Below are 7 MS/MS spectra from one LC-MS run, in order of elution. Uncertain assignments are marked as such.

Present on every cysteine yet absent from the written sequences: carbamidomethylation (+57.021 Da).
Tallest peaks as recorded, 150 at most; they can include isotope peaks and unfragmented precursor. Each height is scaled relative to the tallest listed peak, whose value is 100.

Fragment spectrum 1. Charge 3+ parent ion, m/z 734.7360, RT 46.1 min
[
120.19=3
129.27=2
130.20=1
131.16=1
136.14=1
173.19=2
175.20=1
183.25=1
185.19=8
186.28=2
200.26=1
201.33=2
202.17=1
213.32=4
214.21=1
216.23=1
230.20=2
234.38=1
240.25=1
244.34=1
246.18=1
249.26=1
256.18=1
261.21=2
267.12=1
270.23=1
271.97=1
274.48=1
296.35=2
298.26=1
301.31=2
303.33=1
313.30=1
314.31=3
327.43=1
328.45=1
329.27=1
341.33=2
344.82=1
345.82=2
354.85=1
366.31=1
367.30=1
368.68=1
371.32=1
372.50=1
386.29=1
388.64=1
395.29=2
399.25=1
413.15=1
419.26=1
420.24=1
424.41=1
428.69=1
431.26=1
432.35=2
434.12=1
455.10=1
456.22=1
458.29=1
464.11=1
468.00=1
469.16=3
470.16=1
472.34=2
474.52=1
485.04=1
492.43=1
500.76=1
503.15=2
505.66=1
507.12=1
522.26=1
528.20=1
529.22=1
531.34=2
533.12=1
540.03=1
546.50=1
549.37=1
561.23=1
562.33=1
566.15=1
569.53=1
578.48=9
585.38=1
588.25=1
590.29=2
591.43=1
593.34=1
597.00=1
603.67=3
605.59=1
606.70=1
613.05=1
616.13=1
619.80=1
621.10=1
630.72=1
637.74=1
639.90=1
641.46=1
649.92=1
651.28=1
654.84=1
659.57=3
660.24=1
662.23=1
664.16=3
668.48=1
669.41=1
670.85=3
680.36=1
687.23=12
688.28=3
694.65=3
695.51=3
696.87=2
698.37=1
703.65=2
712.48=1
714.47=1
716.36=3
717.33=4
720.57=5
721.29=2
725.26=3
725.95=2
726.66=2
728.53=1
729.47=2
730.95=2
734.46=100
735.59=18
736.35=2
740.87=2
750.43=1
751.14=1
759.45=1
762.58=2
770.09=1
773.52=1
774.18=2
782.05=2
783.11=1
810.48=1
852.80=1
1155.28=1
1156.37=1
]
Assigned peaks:
175.20	y1 +R
432.35	y4 +SGL
590.29	y6 +GT
687.23	y7 +P
578.48	y11++
386.29	y11+++
695.51	y13++ +AY
759.45	y14++ +Q
213.32	b2 +IV
314.31	b3 +T
694.65	b12++
668.48	b6-NH3
185.19	a2
136.14	imm. Y
688.28	y7 M+1
Candidates:
1) IVTVK[+43.0058]TQAYPDQKPGTSGLR (strong)
PTMs: carbamylation on K5
Molecular formula: C96H160N28O31
Precursor error: +2.6 ppm
Backbone bonds with an ion: 10 of 19
Species: Mus musculus
Observed mass: 2201.186 Da

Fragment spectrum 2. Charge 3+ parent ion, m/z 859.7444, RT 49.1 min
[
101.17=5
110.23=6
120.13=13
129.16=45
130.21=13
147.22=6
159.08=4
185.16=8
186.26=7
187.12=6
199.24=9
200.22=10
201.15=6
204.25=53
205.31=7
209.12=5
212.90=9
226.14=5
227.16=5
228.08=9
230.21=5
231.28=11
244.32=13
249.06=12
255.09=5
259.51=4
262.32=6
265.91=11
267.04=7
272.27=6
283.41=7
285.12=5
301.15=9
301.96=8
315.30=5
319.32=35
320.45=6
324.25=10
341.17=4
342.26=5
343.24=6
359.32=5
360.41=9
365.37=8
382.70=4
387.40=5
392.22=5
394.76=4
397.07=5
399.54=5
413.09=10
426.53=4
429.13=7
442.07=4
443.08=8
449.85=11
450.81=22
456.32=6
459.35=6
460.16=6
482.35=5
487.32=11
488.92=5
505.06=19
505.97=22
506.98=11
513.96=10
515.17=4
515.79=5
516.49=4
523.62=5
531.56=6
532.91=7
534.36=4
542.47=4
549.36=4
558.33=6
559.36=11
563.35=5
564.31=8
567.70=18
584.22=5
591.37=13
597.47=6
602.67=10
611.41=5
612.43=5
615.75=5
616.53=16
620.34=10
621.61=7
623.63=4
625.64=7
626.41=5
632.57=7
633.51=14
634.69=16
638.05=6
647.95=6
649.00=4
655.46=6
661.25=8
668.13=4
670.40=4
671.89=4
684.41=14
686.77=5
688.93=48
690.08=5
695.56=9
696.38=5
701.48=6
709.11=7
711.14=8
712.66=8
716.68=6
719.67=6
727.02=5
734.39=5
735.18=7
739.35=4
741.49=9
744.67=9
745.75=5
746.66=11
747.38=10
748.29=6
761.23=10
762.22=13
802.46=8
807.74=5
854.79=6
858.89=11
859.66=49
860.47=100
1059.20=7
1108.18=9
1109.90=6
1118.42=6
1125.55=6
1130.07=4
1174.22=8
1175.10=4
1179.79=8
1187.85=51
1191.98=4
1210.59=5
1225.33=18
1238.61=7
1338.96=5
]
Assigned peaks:
147.22	y1 +K
204.25	y2 +G
319.32	y3 +D
505.06	y4 +W
633.51	y5 +Q
1125.55	y9
1238.61	y10 +L
655.46	y11++ +A
741.49	y13++ +DG
1059.20	y18++
1109.90	y19++ +T
1174.22	y20++ +E
230.21	b2 +KT
359.32	b3 +E
559.36	b5 +TV
1210.59	b10
634.69	b11++ +G
129.16	y1-H2O
341.17	b3-H2O
701.48	b6-H2O
802.46	b7-H2O
101.17	a1
110.23	imm. H
120.13	imm. F
159.08	imm. W
Candidates:
1) KTETVCTFQDGALVQHQQWDGK as its M+1 isotope (weak)
2) KTETVCTFQ[+0.9840]DGALVQHQQWDGK (very weak)
Observed mass: 2576.211 Da (M+1 peak)

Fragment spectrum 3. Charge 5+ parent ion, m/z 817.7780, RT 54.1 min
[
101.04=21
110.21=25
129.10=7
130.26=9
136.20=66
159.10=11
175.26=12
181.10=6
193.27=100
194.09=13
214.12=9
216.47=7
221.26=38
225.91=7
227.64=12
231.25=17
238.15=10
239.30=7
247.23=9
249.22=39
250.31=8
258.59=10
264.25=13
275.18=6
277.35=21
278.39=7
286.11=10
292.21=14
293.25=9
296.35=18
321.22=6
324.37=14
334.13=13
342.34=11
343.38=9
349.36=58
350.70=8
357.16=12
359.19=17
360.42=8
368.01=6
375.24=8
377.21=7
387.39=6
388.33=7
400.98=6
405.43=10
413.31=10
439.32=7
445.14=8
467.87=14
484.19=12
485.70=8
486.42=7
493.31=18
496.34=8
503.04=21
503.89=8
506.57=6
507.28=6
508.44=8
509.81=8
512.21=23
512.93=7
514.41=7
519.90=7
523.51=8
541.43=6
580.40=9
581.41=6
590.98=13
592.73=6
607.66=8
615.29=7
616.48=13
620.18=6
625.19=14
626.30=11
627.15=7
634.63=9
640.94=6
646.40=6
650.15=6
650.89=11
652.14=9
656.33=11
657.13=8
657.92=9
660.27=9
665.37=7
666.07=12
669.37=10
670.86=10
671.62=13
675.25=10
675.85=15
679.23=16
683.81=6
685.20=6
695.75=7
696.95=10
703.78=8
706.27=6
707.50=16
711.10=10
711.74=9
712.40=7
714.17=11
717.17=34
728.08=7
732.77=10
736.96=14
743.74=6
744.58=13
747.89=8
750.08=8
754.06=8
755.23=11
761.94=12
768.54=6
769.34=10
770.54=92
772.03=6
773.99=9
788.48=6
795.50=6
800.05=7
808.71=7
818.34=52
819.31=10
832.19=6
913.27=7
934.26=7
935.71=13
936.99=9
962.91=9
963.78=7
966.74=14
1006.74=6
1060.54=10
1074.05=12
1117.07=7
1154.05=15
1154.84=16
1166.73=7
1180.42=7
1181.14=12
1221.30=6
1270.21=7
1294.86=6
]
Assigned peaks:
175.26	y1 +R
375.24	y3 +SI
616.48	y5 +IQ
744.58	y6 +Q
1060.54	y9 +QTS
717.17	y18+++
221.26	b2 +GY
349.36	b3 +Q
512.21	b4 +Y
625.19	b5 +I
193.27	a2
321.22	a3
110.21	imm. H
136.20	imm. Y
159.10	imm. W
Candidates:
1) GYQYILECDHHGGDYKHWPEWGSHAQTSQIQSIR as its M+1 isotope (moderate)
2) GYQYILECDHHGGDYKHWPEWGSHAQ[+0.9840]TSQIQSIR (very weak)
Either deamidation, or the instrument picked a heavier isotope.
Observed mass: 4083.854 Da (M+1 peak)

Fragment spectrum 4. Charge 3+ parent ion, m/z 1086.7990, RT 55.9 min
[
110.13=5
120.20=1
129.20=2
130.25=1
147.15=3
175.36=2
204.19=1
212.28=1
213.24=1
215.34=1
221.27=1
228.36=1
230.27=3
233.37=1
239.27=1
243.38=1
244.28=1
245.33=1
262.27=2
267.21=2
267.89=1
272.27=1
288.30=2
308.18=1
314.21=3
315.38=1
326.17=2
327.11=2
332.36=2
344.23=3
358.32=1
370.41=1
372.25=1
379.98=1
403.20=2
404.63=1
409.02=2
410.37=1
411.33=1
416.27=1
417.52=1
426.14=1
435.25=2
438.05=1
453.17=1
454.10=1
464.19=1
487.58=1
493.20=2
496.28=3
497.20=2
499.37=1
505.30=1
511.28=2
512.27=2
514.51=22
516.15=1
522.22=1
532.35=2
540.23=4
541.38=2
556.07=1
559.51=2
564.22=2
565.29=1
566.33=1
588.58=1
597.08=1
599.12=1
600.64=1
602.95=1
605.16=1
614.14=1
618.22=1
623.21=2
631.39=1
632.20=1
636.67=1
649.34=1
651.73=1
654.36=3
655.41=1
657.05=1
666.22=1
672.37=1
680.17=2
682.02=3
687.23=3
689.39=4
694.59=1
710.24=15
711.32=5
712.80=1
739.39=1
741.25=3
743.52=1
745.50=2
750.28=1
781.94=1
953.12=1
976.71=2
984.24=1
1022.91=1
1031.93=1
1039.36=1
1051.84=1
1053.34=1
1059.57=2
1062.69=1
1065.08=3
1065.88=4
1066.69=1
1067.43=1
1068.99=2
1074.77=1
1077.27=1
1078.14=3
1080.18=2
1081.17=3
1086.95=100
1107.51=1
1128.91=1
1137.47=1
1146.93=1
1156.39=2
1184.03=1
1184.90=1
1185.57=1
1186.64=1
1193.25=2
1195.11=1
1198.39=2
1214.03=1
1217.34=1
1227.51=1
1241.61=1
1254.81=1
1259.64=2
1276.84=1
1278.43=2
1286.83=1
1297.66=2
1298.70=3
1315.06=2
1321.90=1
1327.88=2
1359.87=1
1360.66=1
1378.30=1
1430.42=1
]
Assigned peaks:
147.15	y1 +K
262.27	y2 +D
496.28	y4 +SF
654.36	y6 +GT
741.25	y7 +S
1193.25	y21++
403.20	b4
540.23	b5 +H
687.23	b6 +M[+15.9949]
344.23	b6++
689.39	b11++
682.02	b17+++
1137.47	b19++ +TE
129.20	y1-H2O
1297.66	y12-H2O
314.21	b3-H2O
522.22	b5-H2O
512.27	a5
110.13	imm. H
541.38	b5 M+1
655.41	y6 M+1
Candidates:
1) MTVAHM[+15.9949]WFDNQIHEADTTEDQSGTSFDK as its M+1 isotope (moderate)
2) MTVAHM[+15.9949]WFDNQ[+0.9840]IHEADTTEDQSGTSFDK (very weak)
3) MTVAHM[+15.9949]WFDN[+0.9840]QIHEADTTEDQSGTSFDK (very weak)
Observed mass: 3257.375 Da (M+1 peak)

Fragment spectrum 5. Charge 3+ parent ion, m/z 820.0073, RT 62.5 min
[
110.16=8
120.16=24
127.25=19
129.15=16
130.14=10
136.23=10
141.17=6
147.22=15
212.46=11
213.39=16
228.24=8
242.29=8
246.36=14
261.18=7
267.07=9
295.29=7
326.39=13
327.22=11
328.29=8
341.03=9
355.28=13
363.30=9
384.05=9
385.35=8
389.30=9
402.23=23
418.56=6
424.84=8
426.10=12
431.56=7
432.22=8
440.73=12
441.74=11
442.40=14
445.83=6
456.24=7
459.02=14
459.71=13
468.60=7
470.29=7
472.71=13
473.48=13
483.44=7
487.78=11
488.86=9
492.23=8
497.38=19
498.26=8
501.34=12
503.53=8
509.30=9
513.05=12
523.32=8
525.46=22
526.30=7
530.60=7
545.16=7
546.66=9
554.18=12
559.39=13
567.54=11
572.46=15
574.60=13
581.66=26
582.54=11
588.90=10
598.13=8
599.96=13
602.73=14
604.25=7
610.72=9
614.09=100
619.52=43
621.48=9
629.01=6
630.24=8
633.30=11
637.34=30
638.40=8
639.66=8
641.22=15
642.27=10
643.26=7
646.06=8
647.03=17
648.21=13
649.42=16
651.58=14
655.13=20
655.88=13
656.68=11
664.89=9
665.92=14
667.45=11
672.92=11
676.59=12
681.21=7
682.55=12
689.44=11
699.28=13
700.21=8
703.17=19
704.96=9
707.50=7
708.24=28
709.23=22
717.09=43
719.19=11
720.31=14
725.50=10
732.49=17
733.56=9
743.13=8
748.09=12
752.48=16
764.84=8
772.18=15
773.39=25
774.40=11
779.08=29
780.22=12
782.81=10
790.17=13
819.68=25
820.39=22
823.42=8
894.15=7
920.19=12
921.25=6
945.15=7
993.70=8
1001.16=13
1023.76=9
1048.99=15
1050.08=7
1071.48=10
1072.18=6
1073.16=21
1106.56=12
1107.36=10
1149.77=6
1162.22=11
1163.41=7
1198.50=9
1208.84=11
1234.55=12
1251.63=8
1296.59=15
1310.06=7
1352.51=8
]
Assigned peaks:
147.22	y1 +K
402.23	y4 +PGT
619.52	y6 +CG
732.49	y7 +I
704.96	y13++
525.46	b9++
920.19	b16++
385.35	y4-NH3
110.16	imm. H
120.16	imm. F
136.23	imm. Y
733.56	y7 M+1
Candidates:
1) DMHGDSEYNIM[+15.9949]FGPDICGPGTK as its M+1 isotope (moderate)
2) DMHGDSEYN[+0.9840]IM[+15.9949]FGPDICGPGTK (very weak)
Either deamidation, or the instrument picked a heavier isotope.
Species: Mus musculus
Observed mass: 2457.000 Da (M+1 peak)

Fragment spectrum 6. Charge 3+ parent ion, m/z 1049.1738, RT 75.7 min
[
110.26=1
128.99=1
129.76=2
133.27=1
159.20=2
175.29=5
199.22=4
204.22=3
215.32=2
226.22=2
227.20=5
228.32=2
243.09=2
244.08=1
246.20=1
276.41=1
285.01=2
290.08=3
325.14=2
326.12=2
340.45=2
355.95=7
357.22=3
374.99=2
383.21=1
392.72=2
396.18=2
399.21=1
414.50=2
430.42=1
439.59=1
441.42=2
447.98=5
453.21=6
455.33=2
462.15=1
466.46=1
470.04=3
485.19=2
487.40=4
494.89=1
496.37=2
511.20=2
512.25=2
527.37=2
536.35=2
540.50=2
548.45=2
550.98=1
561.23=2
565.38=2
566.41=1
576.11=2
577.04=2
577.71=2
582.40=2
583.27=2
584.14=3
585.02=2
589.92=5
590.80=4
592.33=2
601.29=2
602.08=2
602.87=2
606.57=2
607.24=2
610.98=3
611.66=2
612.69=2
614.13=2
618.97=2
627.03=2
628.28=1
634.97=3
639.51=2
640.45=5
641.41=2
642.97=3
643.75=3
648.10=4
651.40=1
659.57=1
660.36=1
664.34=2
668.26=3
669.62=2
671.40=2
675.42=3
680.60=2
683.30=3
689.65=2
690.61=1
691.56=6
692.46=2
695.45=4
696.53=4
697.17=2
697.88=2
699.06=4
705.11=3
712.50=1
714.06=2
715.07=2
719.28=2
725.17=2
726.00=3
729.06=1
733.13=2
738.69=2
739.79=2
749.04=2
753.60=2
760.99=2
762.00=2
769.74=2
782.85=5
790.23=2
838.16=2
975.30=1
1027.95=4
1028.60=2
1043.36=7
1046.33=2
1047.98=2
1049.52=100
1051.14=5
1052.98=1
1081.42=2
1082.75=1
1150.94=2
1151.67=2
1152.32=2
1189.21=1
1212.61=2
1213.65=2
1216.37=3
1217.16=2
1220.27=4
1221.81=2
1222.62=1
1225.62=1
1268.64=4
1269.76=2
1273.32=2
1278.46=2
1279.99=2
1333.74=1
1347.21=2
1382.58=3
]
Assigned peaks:
175.29	y1 +R
290.08	y2 +D
453.21	y3 +Y
691.56	y5 +TH
642.97	y10++
1216.37	y21++
227.20	b2 +LL
487.40	b4 +EM
601.29	b5 +N
527.37	b9++
689.65	b12++ +PQV
725.17	b13++ +A
199.22	a2
110.26	imm. H
692.46	y5 M+1
Candidates:
1) LLEMNLMHAPQVADAILGNQM[+15.9949]FTHYDR as its M+1 isotope (moderate)
2) LLEMNLMHAPQ[+0.9840]VADAILGNQM[+15.9949]FTHYDR (very weak)
Either deamidation, or the instrument picked a heavier isotope.
Observed mass: 3144.500 Da (M+1 peak)

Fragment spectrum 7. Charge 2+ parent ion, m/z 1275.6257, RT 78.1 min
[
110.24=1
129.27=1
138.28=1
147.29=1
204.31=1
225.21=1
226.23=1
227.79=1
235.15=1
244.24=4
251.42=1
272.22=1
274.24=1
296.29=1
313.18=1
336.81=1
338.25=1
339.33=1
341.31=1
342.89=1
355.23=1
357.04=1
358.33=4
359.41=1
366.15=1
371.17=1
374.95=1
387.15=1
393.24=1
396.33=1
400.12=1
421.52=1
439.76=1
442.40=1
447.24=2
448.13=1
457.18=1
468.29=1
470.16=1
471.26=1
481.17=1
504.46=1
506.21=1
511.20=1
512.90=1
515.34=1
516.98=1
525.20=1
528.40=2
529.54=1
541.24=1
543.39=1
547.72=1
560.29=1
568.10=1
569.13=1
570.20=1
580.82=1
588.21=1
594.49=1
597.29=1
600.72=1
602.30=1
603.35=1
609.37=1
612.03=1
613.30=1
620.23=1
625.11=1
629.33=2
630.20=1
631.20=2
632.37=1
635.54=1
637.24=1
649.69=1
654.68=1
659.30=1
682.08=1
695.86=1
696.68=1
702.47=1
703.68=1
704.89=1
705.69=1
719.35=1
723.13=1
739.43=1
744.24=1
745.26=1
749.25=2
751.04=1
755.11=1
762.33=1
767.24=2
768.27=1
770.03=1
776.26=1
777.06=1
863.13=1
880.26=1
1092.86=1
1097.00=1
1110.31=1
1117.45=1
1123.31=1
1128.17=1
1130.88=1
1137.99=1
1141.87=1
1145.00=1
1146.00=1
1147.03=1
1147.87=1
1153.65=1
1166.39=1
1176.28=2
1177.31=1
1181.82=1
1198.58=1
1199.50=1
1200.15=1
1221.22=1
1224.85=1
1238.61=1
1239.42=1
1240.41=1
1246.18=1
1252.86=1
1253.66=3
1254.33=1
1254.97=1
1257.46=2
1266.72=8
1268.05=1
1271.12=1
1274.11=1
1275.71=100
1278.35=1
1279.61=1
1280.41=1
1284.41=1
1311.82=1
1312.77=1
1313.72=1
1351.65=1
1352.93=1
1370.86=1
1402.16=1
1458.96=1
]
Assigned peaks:
147.29	y1 +K
244.24	y2 +P
358.33	y3 +N
471.26	y4 +L
528.40	y5 +G
629.33	y6 +T
1198.58	y11
1311.82	y12 +I
1176.28	y21++
543.39	b5
767.24	b7 +SH
1238.61	b11
1351.65	b12 +I
704.89	b13++ +G
226.23	y2-H2O
341.31	y3-NH3
339.33	b4-H2O
525.20	b5-H2O
749.25	b7-H2O
515.34	a5
602.30	a6
739.43	a7
110.24	imm. H
359.41	y3 M+1
529.54	y5 M+1
630.20	y6 M+1
768.27	b7 M+1
1239.42	b11 M+1
1312.77	y12 M+1
Candidates:
1) TPGTWSHITEQIGMFSFTGLNPK as its M+1 isotope (strong)
PTMs: none
Molecular formula: C116H173N29O34S
Backbone bonds with an ion: 12 of 22
Species: Mus musculus
Observed mass: 2549.237 Da (M+1 peak)

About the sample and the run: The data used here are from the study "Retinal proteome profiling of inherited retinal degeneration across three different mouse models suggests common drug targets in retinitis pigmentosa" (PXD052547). Material from Mus musculus was analysed. Experimental condition: material: retina; genotype: RhoP23H/WT heterozygous; health: retinitis pigmentosa model (autosomal dominant). Digested with trypsin. Fragmentation was carried out by HCD, with Orbitrap Fusion Lumos as the instrument. Fragments were measured at unit resolution, so match them within 0.5 m/z.